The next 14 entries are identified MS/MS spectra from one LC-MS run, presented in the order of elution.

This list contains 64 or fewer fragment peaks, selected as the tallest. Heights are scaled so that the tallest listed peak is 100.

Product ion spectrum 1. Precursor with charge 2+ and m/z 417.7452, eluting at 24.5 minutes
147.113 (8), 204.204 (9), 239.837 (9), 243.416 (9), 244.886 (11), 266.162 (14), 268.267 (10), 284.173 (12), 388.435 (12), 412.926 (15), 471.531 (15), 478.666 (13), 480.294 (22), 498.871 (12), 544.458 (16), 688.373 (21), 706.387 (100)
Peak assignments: y1 147.113; y2 284.173; y4 480.294; y6 706.387; b6 688.373; y2-H2O 266.162
Assignment: KPEPVHK
Confidence in the match: 95%

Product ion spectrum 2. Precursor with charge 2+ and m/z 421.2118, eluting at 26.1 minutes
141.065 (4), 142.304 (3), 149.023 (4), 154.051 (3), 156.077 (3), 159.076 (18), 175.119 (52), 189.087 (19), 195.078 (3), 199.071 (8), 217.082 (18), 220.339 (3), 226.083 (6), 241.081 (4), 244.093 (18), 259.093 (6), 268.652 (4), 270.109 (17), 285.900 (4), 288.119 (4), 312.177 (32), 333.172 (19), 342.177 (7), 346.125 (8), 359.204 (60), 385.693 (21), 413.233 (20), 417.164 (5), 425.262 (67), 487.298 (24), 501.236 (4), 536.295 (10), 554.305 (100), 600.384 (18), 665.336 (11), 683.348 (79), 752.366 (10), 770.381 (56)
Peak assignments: y1 175.119; y2 312.177; y3 425.262; y4 554.305; y5 683.348; y5++ 342.177; y6 770.381; y6++ 385.693; b2 159.076; b3 288.119; b4 417.164; y4-H2O 536.295; y4-H2O++ 268.652; y5-H2O 665.336; y5-H2O++ 333.172; y6-H2O 752.366; b2-H2O 141.065; b3-H2O 270.109; int. SE-CO 189.087; int. SE-H2O 199.071; int. SE 217.082; int. EE-H2O 241.081; int. EE 259.093; int. SEE 346.125
Assignment: ASEEIHR
Confidence in the match: 99%

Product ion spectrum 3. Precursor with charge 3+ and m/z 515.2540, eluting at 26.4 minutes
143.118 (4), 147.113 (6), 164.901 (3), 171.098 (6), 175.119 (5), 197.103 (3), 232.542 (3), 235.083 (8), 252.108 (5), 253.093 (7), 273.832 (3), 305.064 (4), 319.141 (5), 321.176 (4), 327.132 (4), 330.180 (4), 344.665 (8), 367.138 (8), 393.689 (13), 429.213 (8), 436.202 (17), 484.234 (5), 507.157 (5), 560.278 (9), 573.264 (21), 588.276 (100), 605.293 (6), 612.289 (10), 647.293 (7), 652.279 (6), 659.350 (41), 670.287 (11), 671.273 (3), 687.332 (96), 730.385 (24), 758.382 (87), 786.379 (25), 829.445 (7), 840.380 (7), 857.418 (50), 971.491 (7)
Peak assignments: y1 147.113; y3 321.176; y4 436.202; y5 573.264; y7 786.379; y7++ 393.689; y8 857.418; y8++ 429.213; b6 588.276; b7 687.332; b8 758.382; b10 971.491; b12++ 612.289; y6-NH3 670.287; y8-NH3 840.380; b2-NH3 197.103; b13-NH3++ 647.293; a6 560.278; a7 659.350; a8 730.385; int. NH 252.108; int. HD 253.093; int. NHD 367.138
Assignment: GRETSGVAVNHDSSK
Confidence in the match: 99%

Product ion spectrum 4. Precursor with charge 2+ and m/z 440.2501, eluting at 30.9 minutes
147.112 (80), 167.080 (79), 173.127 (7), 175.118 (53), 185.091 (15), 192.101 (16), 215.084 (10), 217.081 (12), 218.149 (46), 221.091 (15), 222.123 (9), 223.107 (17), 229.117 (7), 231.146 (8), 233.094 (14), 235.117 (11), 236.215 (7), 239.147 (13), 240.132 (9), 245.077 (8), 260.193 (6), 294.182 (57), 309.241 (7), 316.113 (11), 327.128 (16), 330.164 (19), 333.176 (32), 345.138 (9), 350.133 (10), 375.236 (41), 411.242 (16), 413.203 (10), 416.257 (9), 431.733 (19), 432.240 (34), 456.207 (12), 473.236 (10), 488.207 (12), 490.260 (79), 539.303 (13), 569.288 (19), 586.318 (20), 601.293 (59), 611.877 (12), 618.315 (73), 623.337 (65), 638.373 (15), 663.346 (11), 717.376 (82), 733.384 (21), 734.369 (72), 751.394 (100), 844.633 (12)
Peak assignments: y1 147.112; y2 294.182; y5 623.337; y6 751.394; b4 473.236; b5 586.318; b6 733.384; y6-NH3 734.369; b2-H2O 239.147; b2-NH3 240.132; b4-NH3 456.207; b5-NH3 569.288; parent-NH3++ 431.733; int. QSE-H2O 327.128; int. SEL 330.164; int. QSE 345.138
Assignment: KQSELFK
Confidence in the match: 95%

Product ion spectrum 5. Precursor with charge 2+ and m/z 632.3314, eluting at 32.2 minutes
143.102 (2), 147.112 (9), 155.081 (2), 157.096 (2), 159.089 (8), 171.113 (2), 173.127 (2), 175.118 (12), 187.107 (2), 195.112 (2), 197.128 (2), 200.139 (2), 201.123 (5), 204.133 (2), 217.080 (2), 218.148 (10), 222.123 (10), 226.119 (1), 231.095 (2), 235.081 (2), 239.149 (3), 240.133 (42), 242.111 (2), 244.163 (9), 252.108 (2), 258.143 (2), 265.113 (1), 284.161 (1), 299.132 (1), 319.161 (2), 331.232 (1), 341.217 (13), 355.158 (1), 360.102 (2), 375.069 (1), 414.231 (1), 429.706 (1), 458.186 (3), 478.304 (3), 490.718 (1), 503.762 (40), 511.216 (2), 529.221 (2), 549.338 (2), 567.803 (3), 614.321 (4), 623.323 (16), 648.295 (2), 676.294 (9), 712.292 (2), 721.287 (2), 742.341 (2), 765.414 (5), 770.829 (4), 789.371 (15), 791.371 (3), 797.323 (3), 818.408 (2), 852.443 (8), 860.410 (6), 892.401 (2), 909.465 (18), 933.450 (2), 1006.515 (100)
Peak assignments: y1 147.112; y2 218.148; y3 331.232; y4 478.304; y5 549.338; y7 765.414; y8 852.443; y9 909.465; y10 1006.515; y10++ 503.762; y11++ 567.803; b2 258.143; y2-H2O 200.139; y2-NH3 201.123; b2-H2O 240.133; parent-H2O++ 623.323; int. PG 155.081; int. SE 217.080; int. PGS 242.111; int. PGSSE 458.186; int. PGSSEA 529.221
Assignment: EKPGSSEAFIAK
Confidence in the match: 99%

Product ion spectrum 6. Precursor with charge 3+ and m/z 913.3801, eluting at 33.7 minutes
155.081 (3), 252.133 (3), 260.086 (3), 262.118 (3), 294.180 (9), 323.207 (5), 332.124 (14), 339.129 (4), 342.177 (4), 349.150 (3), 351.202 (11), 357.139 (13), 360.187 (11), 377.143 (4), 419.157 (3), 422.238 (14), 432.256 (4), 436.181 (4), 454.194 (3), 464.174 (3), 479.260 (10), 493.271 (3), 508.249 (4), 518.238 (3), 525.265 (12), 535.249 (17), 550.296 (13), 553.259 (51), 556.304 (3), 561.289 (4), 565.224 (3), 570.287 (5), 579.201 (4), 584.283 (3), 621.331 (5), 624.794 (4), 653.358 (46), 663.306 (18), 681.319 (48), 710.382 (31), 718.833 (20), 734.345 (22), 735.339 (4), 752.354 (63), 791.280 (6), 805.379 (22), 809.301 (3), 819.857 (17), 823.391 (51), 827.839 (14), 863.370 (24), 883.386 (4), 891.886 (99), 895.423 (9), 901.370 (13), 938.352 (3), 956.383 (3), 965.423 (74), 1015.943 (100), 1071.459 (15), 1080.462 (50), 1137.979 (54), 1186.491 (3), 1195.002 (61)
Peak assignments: y3 432.256; y4 561.289; y10++ 624.794; y12++ 718.833; y14++ 819.857; y15++ 863.370; y16++ 891.886; y17++ 965.423; y18++ 1015.943; y19++ 1080.462; y20++ 1137.979; y21++ 1195.002; b4 464.174; b5 579.201; b7 809.301; y8-NH3++ 508.249; y16-NH3++ 883.386; y19-H2O++ 1071.459; y21-NH3++ 1186.491; b3-H2O 332.124; b7-H2O 791.280; b8-H2O 938.352; a4 436.181; int. FN 262.118; int. SFN 349.150; int. FND 377.143
Assignment: DSFNDETFGSSDSTSEDRAEEERK
Confidence in the match: 99%

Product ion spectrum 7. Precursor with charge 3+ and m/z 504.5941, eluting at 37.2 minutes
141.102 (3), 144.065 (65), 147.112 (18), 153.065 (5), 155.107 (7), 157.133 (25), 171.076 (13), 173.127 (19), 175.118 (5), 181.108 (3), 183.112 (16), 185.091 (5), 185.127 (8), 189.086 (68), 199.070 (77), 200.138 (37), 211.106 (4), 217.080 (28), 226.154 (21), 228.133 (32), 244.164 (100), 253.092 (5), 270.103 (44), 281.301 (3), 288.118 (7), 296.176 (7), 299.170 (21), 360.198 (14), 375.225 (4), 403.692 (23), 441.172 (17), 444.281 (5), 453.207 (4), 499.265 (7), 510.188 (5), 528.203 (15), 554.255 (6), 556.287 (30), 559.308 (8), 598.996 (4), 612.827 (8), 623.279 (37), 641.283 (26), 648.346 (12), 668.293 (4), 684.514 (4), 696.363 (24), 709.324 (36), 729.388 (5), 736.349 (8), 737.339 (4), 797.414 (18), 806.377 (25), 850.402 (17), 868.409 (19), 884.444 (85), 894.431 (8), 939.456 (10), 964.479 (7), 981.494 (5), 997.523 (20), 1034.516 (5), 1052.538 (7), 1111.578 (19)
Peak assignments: y1 147.112; y2 244.164; y4 444.281; y5 559.308; y6 696.363; y7 797.414; y8 884.444; y9 997.523; y9++ 499.265; y10 1111.578; y10++ 556.287; y11++ 612.827; y12++ 648.346; b2 217.080; b3 288.118; y2-H2O 226.154; b2-H2O 199.070; b3-H2O 270.103; a2 189.086; int. AL-CO 157.133; int. AL 185.127; int. LN-CO 200.138; int. LN 228.133; int. HD 253.092; int. ALN 299.170; int. STHD 441.172; int. HDSI 453.207
Assignment: DTALNISTHDSIPK
Confidence in the match: 99%

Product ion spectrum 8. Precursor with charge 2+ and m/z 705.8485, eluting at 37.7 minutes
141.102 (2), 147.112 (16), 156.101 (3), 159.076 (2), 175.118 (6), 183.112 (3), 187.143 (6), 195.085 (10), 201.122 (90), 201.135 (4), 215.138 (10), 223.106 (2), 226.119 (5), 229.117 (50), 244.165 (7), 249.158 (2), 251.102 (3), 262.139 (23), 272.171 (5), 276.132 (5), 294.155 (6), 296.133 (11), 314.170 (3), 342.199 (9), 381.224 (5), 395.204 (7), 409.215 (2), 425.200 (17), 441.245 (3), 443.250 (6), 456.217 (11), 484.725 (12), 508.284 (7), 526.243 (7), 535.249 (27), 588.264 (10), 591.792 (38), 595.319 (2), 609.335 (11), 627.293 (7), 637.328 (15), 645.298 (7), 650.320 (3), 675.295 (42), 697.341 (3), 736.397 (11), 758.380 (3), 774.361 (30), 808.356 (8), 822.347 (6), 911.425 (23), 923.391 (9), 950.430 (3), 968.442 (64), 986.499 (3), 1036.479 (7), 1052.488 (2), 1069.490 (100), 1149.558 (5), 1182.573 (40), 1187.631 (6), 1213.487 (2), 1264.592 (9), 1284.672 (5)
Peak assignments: y1 147.112; y2 262.139; y3 425.200; y4 588.264; y5 675.295; y6 774.361; y7 911.425; y7++ 456.217; y8 968.442; y8++ 484.725; y9 1069.490; y9++ 535.249; y10 1182.573; y10++ 591.792; b2 229.117; b3 342.199; b4 443.250; b6 637.328; b7 736.397; b9 986.499; b10 1149.558; b11 1264.592; y8-H2O 950.430; y9-H2O++ 526.243; a2 201.122; a6 609.335; int. TG 159.076; int. IT-CO 187.143; int. GH 195.085; int. IT 215.138; int. SY-CO 223.106; int. SY 251.102; int. GHV 294.155; int. TGH 296.133; int. TGHV 395.204; int. ITGH 409.215
Assignment: DIITGHVSYYDK
Confidence in the match: 99%

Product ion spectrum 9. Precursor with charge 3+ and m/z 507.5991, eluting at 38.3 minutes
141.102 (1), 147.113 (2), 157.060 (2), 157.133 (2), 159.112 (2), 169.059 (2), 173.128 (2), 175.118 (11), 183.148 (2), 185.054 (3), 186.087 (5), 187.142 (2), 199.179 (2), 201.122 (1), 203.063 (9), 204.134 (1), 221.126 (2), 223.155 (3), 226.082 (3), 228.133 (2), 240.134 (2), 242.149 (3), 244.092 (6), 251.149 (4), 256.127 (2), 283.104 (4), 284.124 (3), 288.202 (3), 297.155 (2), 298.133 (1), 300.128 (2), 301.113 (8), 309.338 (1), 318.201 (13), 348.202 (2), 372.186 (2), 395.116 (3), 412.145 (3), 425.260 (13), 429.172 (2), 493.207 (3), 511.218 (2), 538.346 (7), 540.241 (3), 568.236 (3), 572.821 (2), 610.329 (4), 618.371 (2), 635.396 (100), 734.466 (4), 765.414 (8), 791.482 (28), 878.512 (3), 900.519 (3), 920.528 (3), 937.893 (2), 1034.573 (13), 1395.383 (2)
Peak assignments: y1 175.118; y2 288.202; y3 425.260; y4 538.346; y5 635.396; y5++ 318.201; y6 734.466; y7 791.482; y8 920.528; y9 1034.573; y11++ 610.329; b2 203.063; y5-NH3 618.371; b2-H2O 185.054; b3-H2O 284.124; int. GQ 186.087; int. LH-CO 223.155; int. NE-H2O 226.082; int. NE 244.092; int. LH 251.149; int. NEG-H2O 283.104; int. GQN 300.128; int. NEG 301.113; int. PLH 348.202; int. SVGQ 372.186; int. GQNE 429.172
Assignment: DSVGQNEGVPLHLR
Confidence in the match: 99%

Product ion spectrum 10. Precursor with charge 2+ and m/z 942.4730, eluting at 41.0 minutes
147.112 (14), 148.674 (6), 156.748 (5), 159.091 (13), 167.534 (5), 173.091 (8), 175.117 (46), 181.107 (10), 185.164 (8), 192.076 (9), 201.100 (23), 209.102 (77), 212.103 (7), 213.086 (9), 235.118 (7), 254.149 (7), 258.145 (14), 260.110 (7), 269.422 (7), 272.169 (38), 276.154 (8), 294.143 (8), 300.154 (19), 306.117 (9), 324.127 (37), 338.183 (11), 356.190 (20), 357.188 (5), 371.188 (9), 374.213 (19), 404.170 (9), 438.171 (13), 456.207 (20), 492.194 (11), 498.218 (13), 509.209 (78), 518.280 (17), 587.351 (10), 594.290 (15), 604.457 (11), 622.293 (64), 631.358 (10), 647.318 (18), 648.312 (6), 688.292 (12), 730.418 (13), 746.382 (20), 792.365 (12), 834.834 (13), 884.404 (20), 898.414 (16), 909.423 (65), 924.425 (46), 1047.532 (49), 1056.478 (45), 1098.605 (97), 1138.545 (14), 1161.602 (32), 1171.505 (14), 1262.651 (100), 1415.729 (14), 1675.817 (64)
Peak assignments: y1 147.112; y2 276.154; y4 518.280; y5 647.318; y6 746.382; y10 1161.602; y11 1262.651; y15 1675.817; b2 209.102; b3 324.127; b4 438.171; b5 509.209; b6 622.293; b11 1138.545; y2-H2O 258.145; b3-H2O 306.117; b8-H2O 792.365; a2 181.107
Assignment: AHDNAITSSQLVEEIEK
Confidence in the match: 99%

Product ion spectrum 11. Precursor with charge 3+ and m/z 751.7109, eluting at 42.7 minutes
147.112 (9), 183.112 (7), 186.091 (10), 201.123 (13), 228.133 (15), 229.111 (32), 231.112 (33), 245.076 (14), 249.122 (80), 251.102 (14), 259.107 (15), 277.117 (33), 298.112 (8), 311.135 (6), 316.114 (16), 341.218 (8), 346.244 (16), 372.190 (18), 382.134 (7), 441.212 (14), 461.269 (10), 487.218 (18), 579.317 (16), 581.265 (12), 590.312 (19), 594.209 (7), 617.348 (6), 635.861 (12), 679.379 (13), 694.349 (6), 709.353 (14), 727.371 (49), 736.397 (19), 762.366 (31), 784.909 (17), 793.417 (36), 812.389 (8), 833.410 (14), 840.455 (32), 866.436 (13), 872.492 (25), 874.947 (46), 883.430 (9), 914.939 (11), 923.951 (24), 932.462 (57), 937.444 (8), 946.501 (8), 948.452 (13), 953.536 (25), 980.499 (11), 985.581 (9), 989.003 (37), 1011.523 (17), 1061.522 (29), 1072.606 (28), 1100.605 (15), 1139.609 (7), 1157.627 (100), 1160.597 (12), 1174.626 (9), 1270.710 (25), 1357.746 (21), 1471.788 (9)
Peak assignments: y1 147.112; y3 346.244; y4 461.269; y5 590.312; y6 727.371; y7 840.455; y8 953.536; y9 1100.605; y10 1157.627; y10++ 579.317; y11 1270.710; y11++ 635.861; y12 1357.746; y12++ 679.379; y13 1471.788; y13++ 736.397; y14++ 793.417; y15++ 874.947; y16++ 932.462; y17++ 989.003; b2 277.117; y6-H2O 709.353; y10-H2O 1139.609; y14-NH3++ 784.909; y15-NH3++ 866.436; y16-NH3++ 923.951; y17-NH3++ 980.499; b2-H2O 259.107; b3-H2O 372.190; b4-H2O 487.218; a2 249.122; int. SI-H2O 183.112; int. SI 201.123; int. ED 245.076; int. EDA 316.114; int. HED 382.134
Assignment: EFLDYNNSIGFIIHEDAKK
Confidence in the match: 99%

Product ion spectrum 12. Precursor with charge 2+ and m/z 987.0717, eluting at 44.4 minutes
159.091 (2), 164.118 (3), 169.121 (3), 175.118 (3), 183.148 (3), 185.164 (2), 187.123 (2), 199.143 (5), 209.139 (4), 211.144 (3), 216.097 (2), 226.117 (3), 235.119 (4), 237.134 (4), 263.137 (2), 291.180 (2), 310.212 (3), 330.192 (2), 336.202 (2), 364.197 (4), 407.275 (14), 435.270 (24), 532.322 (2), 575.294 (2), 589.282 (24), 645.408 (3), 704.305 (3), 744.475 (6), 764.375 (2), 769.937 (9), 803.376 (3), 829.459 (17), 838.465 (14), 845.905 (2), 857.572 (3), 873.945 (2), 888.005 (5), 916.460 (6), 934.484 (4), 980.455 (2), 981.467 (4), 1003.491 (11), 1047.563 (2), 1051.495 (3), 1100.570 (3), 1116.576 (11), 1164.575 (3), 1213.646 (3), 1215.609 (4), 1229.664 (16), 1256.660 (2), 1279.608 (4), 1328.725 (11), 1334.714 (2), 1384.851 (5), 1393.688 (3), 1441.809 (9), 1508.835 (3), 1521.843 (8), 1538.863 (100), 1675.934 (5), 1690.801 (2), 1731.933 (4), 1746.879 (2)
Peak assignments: y1 175.118; y4 589.282; y5 704.305; y6 803.376; y7 916.460; y8 1003.491; y9 1116.576; y10 1229.664; y11 1328.725; y12 1441.809; y13 1538.863; y13++ 769.937; y14 1675.934; y14++ 838.465; y15++ 888.005; b2 199.143; b4 435.270; b5 532.322; b6 645.408; b7 744.475; b13 1384.851; y13-NH3 1521.843; y14-H2O++ 829.459; a4 407.275; int. PL-CO 183.148; int. VH-CO 209.139; int. PL 211.144; int. HP 235.119; int. VH 237.134; int. PLV 310.212; int. VVH 336.202
Assignment: VVVHPLVLLSIVDHYNR
Confidence in the match: 99%

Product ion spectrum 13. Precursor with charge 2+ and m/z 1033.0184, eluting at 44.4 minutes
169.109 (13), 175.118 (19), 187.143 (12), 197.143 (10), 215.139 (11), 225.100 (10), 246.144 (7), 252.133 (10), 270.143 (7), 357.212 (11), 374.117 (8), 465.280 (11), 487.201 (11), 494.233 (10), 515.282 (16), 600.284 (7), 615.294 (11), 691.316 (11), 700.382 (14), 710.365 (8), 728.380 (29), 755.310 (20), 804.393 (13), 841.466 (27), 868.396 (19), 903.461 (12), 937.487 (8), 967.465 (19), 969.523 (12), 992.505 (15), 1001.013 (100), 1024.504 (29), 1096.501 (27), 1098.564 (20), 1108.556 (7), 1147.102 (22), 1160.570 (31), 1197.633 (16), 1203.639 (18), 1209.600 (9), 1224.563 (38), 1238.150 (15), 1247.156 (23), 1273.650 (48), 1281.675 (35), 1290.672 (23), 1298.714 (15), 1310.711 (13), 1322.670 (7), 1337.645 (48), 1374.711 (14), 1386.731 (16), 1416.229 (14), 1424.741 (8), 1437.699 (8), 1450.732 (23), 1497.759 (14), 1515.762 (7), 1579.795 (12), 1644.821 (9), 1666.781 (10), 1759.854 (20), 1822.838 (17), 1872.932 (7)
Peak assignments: y1 175.118; y4 494.233; y6 755.310; y7 868.396; y8 967.465; y9 1096.501; y10 1224.563; y11 1337.645; y12 1450.732; b3 357.212; b5 615.294; b6 728.380; b7 841.466; b8 969.523; b9 1098.564; b10 1197.633; b11 1310.711; y6-CH4SO 691.316; y7-CH4SO 804.393; y8-CH4SO 903.461; y10-CH4SO 1160.570; y11-CH4SO 1273.650; y12-CH4SO 1386.731; y14-CH4SO 1644.821; y15-CH4SO 1759.854; y16-CH4SO 1872.932; b6-H2O 710.365; a6 700.382; parent-CH4SO++ 1001.013; parent-NH3++ 1024.504; int. DEE 374.117; int. IDEE 487.201
Assignment: KIDEEILQEVINM(ox)GFDR
Confidence in the match: 99%

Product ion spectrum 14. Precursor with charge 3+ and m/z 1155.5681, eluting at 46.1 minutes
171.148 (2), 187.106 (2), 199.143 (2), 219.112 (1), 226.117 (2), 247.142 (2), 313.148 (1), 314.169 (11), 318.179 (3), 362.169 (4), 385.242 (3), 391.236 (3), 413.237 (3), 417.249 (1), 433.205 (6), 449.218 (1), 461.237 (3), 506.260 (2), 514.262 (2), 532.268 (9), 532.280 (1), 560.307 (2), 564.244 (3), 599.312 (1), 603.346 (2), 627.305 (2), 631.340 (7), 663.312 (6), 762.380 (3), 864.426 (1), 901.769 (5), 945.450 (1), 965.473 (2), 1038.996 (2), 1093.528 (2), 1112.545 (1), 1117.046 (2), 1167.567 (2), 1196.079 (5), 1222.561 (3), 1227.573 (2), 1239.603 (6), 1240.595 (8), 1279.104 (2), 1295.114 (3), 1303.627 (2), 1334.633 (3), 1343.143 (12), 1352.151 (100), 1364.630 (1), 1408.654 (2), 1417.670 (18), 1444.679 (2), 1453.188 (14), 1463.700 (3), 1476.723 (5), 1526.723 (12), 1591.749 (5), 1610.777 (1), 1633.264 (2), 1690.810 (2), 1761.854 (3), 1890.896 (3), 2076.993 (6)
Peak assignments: y3 391.236; y4 506.260; y7 864.426; y8 965.473; y9 1093.528; y10 1240.595; y12 1476.723; y13 1591.749; y14 1690.810; y15 1761.854; y16 1890.896; y18 2076.993; y18++ 1038.996; y20++ 1117.046; y21++ 1167.567; y22++ 1196.079; y23++ 1239.603; y24++ 1303.627; y25++ 1352.151; y26++ 1417.670; y27++ 1453.188; y28++ 1526.723; b2 199.143; b3 314.169; b4 413.237; b5 560.307; b6 631.340; b7 762.380; y24-NH3++ 1295.114; y25-H2O++ 1343.143; y26-H2O++ 1408.654; y27-NH3++ 1444.679; a2 171.148; a4 385.242; a6 603.346; int. VS 187.106; int. FA 219.112; int. PQ 226.117; int. VF 247.142; int. PQS 313.148; int. VFA 318.179; int. DVF 362.169; int. DVFA 433.205; int. VFAM 449.218; int. VDVF 461.237
Assignment: VVDVFAMPQSGTGVSVEAVDHVFQTNMLDMLK
Confidence in the match: 99%

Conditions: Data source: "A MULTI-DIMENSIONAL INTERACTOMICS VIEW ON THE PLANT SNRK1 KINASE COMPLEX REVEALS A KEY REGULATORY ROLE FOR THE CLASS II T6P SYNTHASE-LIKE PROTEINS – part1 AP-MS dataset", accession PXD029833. Organism(s): Arabidopsis thaliana. Proteolysis: trypsin.